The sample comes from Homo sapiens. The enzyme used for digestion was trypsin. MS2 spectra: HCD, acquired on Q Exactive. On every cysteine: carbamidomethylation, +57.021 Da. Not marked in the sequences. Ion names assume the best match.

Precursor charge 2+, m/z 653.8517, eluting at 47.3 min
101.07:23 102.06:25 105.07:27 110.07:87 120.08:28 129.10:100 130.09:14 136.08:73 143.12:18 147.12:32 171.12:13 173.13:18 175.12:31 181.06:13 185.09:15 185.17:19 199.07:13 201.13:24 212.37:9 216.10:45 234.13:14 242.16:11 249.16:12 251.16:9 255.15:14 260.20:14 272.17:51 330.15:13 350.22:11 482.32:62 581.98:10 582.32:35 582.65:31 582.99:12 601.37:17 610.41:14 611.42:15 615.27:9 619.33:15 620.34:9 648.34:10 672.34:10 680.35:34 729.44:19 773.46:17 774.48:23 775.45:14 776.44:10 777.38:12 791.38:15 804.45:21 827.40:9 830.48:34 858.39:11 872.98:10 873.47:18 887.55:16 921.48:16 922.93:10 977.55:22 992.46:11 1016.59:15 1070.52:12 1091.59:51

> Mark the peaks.
1091.59: y9 | 216.10: b2 | 830.48: y7 | 175.12: y1 | 120.08: imm. F | 102.06: imm. E | 101.07: imm. Q | 977.55: y8 | 729.44: y6 | 601.37: y5 | 330.15: b3 | 199.07: b2-NH3

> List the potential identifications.
1. SQNFTQALLER (99%)

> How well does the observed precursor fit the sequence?
The mass error is +16.2 ppm, as the calculated m/z is 653.8411.

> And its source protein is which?
Ribosomal biogenesis protein LAS1L (LAS1L, Q9Y4W2), residues 391 to 401.

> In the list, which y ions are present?
y1, y5, y6, y7, y8 and y9.